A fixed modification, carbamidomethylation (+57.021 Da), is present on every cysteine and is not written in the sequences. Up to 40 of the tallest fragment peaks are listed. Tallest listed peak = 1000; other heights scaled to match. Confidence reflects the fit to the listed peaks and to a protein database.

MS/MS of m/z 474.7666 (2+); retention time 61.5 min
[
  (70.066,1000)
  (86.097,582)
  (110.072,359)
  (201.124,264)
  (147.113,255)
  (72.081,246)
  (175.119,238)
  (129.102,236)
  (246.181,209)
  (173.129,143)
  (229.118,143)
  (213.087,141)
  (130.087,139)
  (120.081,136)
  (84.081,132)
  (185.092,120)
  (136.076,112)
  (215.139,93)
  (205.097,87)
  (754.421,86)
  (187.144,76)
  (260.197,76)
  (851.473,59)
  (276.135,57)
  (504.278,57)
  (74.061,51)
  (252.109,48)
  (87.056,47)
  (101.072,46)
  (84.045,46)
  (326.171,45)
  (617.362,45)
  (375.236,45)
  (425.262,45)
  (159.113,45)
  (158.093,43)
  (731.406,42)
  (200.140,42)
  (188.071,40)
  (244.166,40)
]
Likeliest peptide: PPSLEHLR, probability 65%
Annotation: 70.066 [imm(P)]; 84.045 [imm(E-H2O)]; 86.097 [imm(L/I)]; 110.072 [imm(H)]; 158.093 [y1-NH3]; 173.129 [SL-CO internal]; 175.119 [y1]; 185.092 [PS internal]; 201.124 [SL internal]; 425.262 [y3]; 754.421 [y6]; 851.473 [y7]

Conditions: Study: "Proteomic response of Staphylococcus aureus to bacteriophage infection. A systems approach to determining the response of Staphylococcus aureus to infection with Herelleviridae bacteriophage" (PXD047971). Sample organism: Staphylococcus aureus. Conditions of this sample: strain: SA191REV (sequence type 239); material: cells; medium: LB. Enzyme used for proteolysis: trypsin. The spectra were recorded on Q Exactive HF.